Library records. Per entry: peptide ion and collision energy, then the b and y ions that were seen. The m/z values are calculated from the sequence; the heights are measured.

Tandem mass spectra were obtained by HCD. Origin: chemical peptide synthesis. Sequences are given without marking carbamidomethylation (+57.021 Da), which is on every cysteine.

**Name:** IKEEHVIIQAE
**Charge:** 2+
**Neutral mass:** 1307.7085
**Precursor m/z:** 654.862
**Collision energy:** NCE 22
m/z (Th) | rel_int | Annotation
:-: | :-: | :-:
148.060 | 0.13 | y1
219.098 | 0.34 | y2
242.186 | 0.05 | b2
347.156 | 0.32 | y3
425.245 | 0.05 | b7++
460.240 | 0.21 | y4
481.787 | 0.08 | b8++
545.816 | 0.87 | b9++
573.324 | 0.13 | y5
581.335 | 1.00 | b10++
598.320 | 0.05 | y10++
637.330 | 0.08 | b5
736.399 | 0.18 | b6
809.452 | 0.03 | y7
849.483 | 0.29 | b7
962.567 | 0.34 | b8
1067.537 | 0.05 | y9
1090.625 | 0.21 | b9
1161.663 | 0.05 | b10

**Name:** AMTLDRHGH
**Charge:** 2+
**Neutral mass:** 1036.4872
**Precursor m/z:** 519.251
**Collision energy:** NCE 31
m/z (Th) | rel_int | Annotation
:-: | :-: | :-:
156.077 | 1.00 | y1
203.085 | 0.28 | b2
213.098 | 0.26 | y2
304.133 | 0.13 | b3
350.157 | 0.08 | y3
367.688 | 0.13 | y6++
418.212 | 0.64 | y7++
441.716 | 0.05 | b8++
483.732 | 0.28 | y8++
506.258 | 0.15 | y4
621.285 | 0.23 | y5
688.345 | 0.13 | b6
734.369 | 0.33 | y6
825.404 | 0.13 | b7
835.417 | 0.82 | y7
882.425 | 0.28 | b8

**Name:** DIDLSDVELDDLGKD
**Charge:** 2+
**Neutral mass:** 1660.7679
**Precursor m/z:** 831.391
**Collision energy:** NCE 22
m/z (Th) | rel_int | Annotation
:-: | :-: | :-:
229.118 | 0.43 | b2
262.140 | 0.10 | y2
319.161 | 0.41 | y3
344.145 | 1.00 | b3
432.245 | 0.12 | y4
457.229 | 0.42 | b4
502.251 | 0.02 | y9++
544.261 | 0.22 | b5
547.272 | 0.14 | y5
659.288 | 0.22 | b6
659.822 | 0.05 | y12++
662.299 | 0.27 | y6
717.336 | 0.11 | y13++
758.357 | 0.28 | b7
764.872 | 0.04 | b14++
773.878 | 0.02 | y14++
775.383 | 0.29 | y7
887.399 | 0.22 | b8
904.426 | 0.54 | y8
1000.483 | 0.11 | b9
1003.494 | 0.20 | y9
1115.510 | 0.08 | b10
1118.521 | 0.44 | y10
1205.553 | 0.92 | y11
1230.537 | 0.07 | b11
1318.637 | 0.17 | y12
1343.621 | 0.09 | b12
1400.643 | 0.04 | b13
1433.664 | 0.31 | y13

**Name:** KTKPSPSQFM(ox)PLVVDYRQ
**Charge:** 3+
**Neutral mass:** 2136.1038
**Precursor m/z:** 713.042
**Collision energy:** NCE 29
m/z (Th) | rel_int | Annotation
:-: | :-: | :-:
147.076 | 0.21 | y1
230.150 | 0.10 | b2
303.178 | 0.02 | y2
358.245 | 0.07 | b3
427.740 | 0.03 | b8++
466.241 | 0.59 | y3
495.274 | 0.18 | y8++
501.274 | 0.12 | b9++
542.330 | 0.05 | b5
568.792 | 0.07 | y9++
574.792 | 0.23 | b10++
581.268 | 0.17 | y4
623.318 | 0.04 | b11++
679.860 | 0.13 | b12++
680.336 | 0.48 | y5
729.395 | 0.10 | b13++
779.405 | 0.54 | y6
798.398 | 0.09 | y13++
836.442 | 0.05 | b15++
854.473 | 0.11 | b8
890.440 | 0.04 | y15++
892.489 | 0.12 | y7
954.488 | 0.03 | y16++
989.541 | 1.00 | y8
996.025 | 0.04 | b17++
1001.541 | 0.09 | b9
1005.012 | 0.03 | y17++
1136.577 | 0.06 | y9
1148.577 | 0.09 | b10

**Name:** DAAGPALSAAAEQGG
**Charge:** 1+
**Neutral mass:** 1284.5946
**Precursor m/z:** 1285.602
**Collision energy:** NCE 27
m/z (Th) | rel_int | Annotation
:-: | :-: | :-:
258.108 | 0.03 | b3
261.119 | 0.12 | y3
315.130 | 0.04 | b4
390.162 | 0.07 | y4
412.183 | 0.08 | b5
461.199 | 0.06 | y5
483.220 | 0.27 | b6
532.236 | 0.11 | y6
596.304 | 0.80 | b7
603.273 | 0.20 | y7
683.336 | 0.48 | b8
690.305 | 0.41 | y8
754.373 | 0.49 | b9
803.389 | 0.18 | y9
825.410 | 1.00 | b10
896.447 | 0.91 | b11
971.479 | 0.35 | y11
1025.490 | 0.66 | b12
1028.501 | 0.45 | y12
1099.538 | 0.17 | y13
1153.548 | 0.34 | b13
1210.570 | 0.20 | b14

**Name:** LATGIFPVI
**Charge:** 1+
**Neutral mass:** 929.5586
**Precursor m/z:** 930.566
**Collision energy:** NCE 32
m/z (Th) | rel_int | Annotation
:-: | :-: | :-:
185.128 | 0.05 | b2
231.170 | 0.11 | y2
286.176 | 0.07 | b3
328.223 | 1.00 | y3
343.198 | 0.51 | b4
456.282 | 0.36 | b5
475.292 | 0.85 | y4
603.350 | 0.19 | b6
700.403 | 0.04 | b7
746.445 | 0.01 | y7
799.471 | 0.04 | b8

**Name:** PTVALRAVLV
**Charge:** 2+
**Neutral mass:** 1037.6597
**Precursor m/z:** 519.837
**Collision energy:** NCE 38
m/z (Th) | rel_int | Annotation
:-: | :-: | :-:
118.086 | 0.07 | y1
199.108 | 0.39 | b2
231.170 | 0.08 | y2
298.176 | 0.06 | b3
319.703 | 0.07 | b6++
355.221 | 0.10 | b7++
369.213 | 0.05 | b4
404.756 | 0.12 | b8++
557.377 | 0.07 | y5
638.398 | 0.06 | b6
670.461 | 0.17 | y6
709.436 | 0.11 | b7
741.498 | 0.75 | y7
808.504 | 0.14 | b8
840.567 | 1.00 | y8
921.588 | 0.05 | b9
941.614 | 0.80 | y9

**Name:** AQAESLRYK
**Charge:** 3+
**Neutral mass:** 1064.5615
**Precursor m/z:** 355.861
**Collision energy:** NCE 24
m/z (Th) | rel_int | Annotation
:-: | :-: | :-:
136.074 | 0.01 | imm(Y)
147.113 | 0.05 | y1
200.103 | 0.19 | b2
271.140 | 0.01 | b3
310.176 | 0.02 | y2
333.700 | 0.14 | y5++
398.222 | 0.13 | y6++
433.740 | 1.00 | y7++
466.277 | 0.05 | y3
497.769 | 0.10 | y8++
579.361 | 0.06 | y4
666.393 | 0.40 | y5
795.436 | 0.09 | y6
866.473 | 0.01 | y7

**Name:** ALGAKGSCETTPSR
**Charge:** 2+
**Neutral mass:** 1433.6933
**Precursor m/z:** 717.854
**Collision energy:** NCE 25
m/z (Th) | rel_int | Annotation
:-: | :-: | :-:
185.128 | 0.06 | b2
242.150 | 0.18 | b3
313.187 | 0.28 | b4
359.204 | 0.23 | y3
441.282 | 0.17 | b5
460.251 | 0.06 | y4
498.303 | 0.06 | b6
561.299 | 0.06 | y5
561.764 | 0.38 | y10++
597.283 | 0.15 | y11++
625.793 | 0.80 | y12++
682.335 | 0.06 | y13++
850.372 | 0.07 | y7
937.404 | 0.16 | y8
975.456 | 0.06 | b10
994.426 | 1.00 | y9
1076.504 | 0.16 | b11
1122.521 | 0.23 | y10
1250.579 | 0.07 | y12

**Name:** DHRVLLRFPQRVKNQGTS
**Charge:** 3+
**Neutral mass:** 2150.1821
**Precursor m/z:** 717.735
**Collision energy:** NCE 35
m/z (Th) | rel_int | Annotation
:-: | :-: | :-:
207.098 | 0.25 | y2
253.093 | 1.00 | b2
392.178 | 0.25 | y4
445.770 | 0.50 | b7++
621.347 | 0.25 | b5
872.005 | 1.00 | y15++
1114.596 | 0.25 | y10

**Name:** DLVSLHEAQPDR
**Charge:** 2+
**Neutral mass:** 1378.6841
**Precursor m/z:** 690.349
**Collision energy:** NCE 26
m/z (Th) | rel_int | Annotation
:-: | :-: | :-:
175.119 | 0.25 | y1
229.118 | 0.44 | b2
328.187 | 0.22 | b3
387.199 | 0.46 | y3
415.219 | 0.15 | b4
426.702 | 0.25 | y7++
483.244 | 0.15 | y8++
497.254 | 0.01 | b9++
515.257 | 0.16 | y4
526.760 | 0.68 | y9++
528.303 | 0.05 | b5
576.294 | 0.53 | y10++
586.294 | 0.31 | y5
632.836 | 0.38 | y11++
665.362 | 0.25 | b6
715.337 | 0.53 | y6
794.404 | 0.18 | b7
852.396 | 1.00 | y7
865.441 | 0.13 | b8
965.480 | 0.20 | y8
993.500 | 0.32 | b9
1052.512 | 0.55 | y9
1151.580 | 0.10 | y10
1205.580 | 0.15 | b11